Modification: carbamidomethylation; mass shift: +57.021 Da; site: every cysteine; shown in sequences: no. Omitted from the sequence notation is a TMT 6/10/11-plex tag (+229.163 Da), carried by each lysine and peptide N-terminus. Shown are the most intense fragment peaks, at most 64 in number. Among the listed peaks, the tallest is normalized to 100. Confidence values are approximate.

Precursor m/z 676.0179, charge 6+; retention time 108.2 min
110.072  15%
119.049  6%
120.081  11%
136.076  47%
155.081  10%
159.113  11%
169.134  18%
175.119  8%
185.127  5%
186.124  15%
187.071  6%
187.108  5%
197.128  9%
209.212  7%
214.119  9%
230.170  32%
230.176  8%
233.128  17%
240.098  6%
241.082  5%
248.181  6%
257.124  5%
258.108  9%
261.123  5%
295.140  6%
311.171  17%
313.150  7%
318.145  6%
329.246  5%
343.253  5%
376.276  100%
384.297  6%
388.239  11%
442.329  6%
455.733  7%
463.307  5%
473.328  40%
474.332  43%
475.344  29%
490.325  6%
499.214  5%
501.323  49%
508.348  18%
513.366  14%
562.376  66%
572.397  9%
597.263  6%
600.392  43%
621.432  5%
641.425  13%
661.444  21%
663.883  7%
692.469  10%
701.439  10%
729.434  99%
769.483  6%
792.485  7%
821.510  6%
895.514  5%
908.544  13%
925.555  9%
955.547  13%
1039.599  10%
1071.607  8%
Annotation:
- 110.072: imm H
- 136.076: imm Y
- 155.081: internal-GP
- 159.113: internal-VS-CO
- 169.134: internal-PV-CO
- 186.124: internal-VN-CO
- 187.071: internal-EG
- 187.108: internal-VS
- 197.128: internal-PV
- 214.119: internal-VN
- 230.170: intact tag
- 233.128: internal-PY-CO
- 240.098: internal-QE-H2O
- 258.108: internal-QE
- 261.123: internal-PY
- 295.140: internal-PSQ-H2O
- 311.171: internal-PVN
- 313.150: internal-PSQ
- 318.145: internal-GPY
- 376.276: y1
- 388.239: b2
- 473.328: a3
- 475.344: y2
- 499.214: internal-PSQEG
- 501.323: b3
- 562.376: y3
- 572.397: a4
- 600.392: b4
- 661.444: y4
- 701.439: a5
- 729.434: b5
- 792.485: y5
- 925.555: b7
- 955.547: y6
- 1039.599: b8
Match: TGLVEPVNVVDNGDGTHTVTYTPSQEGPYMVSVK via the M+2 peak [0.85]
Intensity explained: 75% | Bonds covered: 12 of 33 | Organism: Homo sapiens | Residues the ladder does not order: T1-G2, P6-V7, V9-P28

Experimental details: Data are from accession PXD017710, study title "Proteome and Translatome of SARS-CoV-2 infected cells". The material is from Homo sapiens. Experimental condition: run type: fraction series; material: cells; fraction: 4. Protein digestion was performed with trypsin. Mass spectrometer Q Exactive HF, fragmentation HCD.